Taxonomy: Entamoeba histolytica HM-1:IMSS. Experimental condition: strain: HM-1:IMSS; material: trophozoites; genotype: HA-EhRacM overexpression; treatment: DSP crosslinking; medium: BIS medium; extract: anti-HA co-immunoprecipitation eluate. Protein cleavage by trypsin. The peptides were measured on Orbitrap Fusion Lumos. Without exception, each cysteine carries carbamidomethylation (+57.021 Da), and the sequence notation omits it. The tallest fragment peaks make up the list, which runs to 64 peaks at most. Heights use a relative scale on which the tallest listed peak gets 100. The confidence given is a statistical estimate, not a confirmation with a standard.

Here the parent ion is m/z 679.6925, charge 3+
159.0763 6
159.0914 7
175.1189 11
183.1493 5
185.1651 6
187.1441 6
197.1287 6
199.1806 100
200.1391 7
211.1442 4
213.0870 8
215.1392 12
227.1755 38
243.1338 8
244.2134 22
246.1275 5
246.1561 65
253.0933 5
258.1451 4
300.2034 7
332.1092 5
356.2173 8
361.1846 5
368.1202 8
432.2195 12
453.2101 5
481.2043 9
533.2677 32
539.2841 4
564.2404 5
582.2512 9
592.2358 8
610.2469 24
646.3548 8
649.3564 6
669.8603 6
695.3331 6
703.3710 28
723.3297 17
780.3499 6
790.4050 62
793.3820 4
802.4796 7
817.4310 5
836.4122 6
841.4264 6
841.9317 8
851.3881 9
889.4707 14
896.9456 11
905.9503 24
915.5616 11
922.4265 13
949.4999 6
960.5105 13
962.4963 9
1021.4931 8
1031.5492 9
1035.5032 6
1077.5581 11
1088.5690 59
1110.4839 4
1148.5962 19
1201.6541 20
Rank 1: IIEIDDHIGAAVSGLTADAR
Conf.: near certain
Competing matches: none
PTMs: none; Formula: C87H145N25O31; Monoisotopic mass: 2036.0538 Da; Intensity explained: 73%; Bonds covered: 17 of 19; Protein match: Proteasome subunit alpha type-5 (EHI_004760, Q94561); Position in protein: 67-86; Species: Entamoeba histolytica; Neutral mass: 2036.056 Da; Residues whose order the peaks leave open: I4-D6
Fragment annotation:
- y1, 175.1189
- internal LT-CO, 187.1441
- internal LT-H2O, 197.1287
- a2, 199.1806
- internal LT, 215.1392
- b2, 227.1755
- internal IE, 243.1338
- y2, 246.1561
- internal DH, 253.0933
- internal AVS, 258.1451
- b3, 356.2173
- y3, 361.1846
- internal DDH, 368.1202
- y4, 432.2195
- internal IDDH, 481.2043
- y5, 533.2677
- b10^2, 539.2841
- y6, 646.3548
- y14^2, 669.8603
- y7, 703.3710
- y8, 790.4050
- b7, 836.4122
- y17^2, 841.4264
- y17^2 iso1, 841.9317
- y9, 889.4707
- y18-H2O^2, 896.9456
- y18^2, 905.9503
- b8, 949.4999
- y10, 960.5105
- y19^2, 962.4963
- y11, 1031.5492
- b10, 1077.5581
- y12, 1088.5690
- b11, 1148.5962
- y13, 1201.6541